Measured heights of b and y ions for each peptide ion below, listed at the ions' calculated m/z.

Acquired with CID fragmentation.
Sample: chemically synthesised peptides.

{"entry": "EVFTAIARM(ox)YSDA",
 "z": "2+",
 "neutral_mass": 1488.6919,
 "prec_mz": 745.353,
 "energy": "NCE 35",
 "mz_values": [292.114, 376.187, 415.179, 455.177, 471.721, 477.234, 507.240, 518.268, 548.271, 557.763, 599.800, 602.213, 631.298, 643.316, 661.356, 680.832, 700.829, 732.393, 758.314, 829.351, 888.494, 942.435, 1013.472, 1035.529, 1114.520, 1198.593, 1261.588, 1285.625],
 "intensity_values": [0.10, 0.04, 0.02, 0.07, 0.01, 0.04, 0.01, 0.10, 0.16, 0.03, 0.14, 0.17, 0.27, 0.64, 0.22, 0.02, 1.00, 0.13, 0.41, 0.58, 0.23, 0.48, 0.17, 0.20, 0.14, 0.47, 0.07, 0.17],
 "annotation": ["y3", "b3", "y7^2", "y4", "y8^2", "b4", "y9^2", "b9^2", "b5", "y10^2", "b10^2", "y5", "y11^2", "b11^2", "b6", "y12^2", "b12^2", "b7", "y6", "y7", "b8", "y8", "y9", "b9", "y10", "b10", "y11", "b11"]}

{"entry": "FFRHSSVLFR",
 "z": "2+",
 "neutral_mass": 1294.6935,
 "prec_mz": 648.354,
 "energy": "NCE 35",
 "mz_values": [295.144, 322.187, 338.172, 381.688, 423.235, 431.222, 435.271, 451.245, 487.764, 501.286, 534.340, 561.298, 574.820, 588.304, 621.372, 675.336, 708.404, 762.368, 845.463, 861.437, 974.521, 1121.589, 1148.632],
 "intensity_values": [0.08, 0.10, 0.03, 0.03, 0.13, 0.10, 0.13, 0.33, 0.21, 0.21, 0.15, 0.26, 0.13, 0.15, 0.38, 0.05, 0.33, 0.13, 1.00, 0.15, 0.26, 0.33, 0.10],
 "annotation": ["b2", "y2", "b5^2", "b6^2", "y7^2", "b7^2", "y3", "b3", "b8^2", "y8^2", "y4", "b9^2", "y9^2", "b4", "y5", "b5", "y6", "b6", "y7", "b7", "b8", "b9", "y9"]}

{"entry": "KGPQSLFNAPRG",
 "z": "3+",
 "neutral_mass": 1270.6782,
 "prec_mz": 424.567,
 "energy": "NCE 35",
 "mz_values": [257.640, 283.176, 306.179, 329.193, 331.174, 379.713, 387.716, 400.230, 411.235, 436.735, 472.253, 498.267, 514.273, 572.299, 598.830, 611.351, 661.342, 758.420],
 "intensity_values": [0.23, 0.08, 0.31, 0.85, 0.38, 0.54, 0.77, 0.62, 0.15, 0.23, 0.62, 0.15, 1.00, 0.15, 0.08, 0.62, 0.23, 0.23],
 "annotation": ["y5^2", "b3", "b6^2", "y3", "y6^2", "b7^2", "y7^2", "y4", "b4", "b8^2", "b9^2", "b5", "y5", "y11^2", "b11^2", "b6", "y6", "b7"]}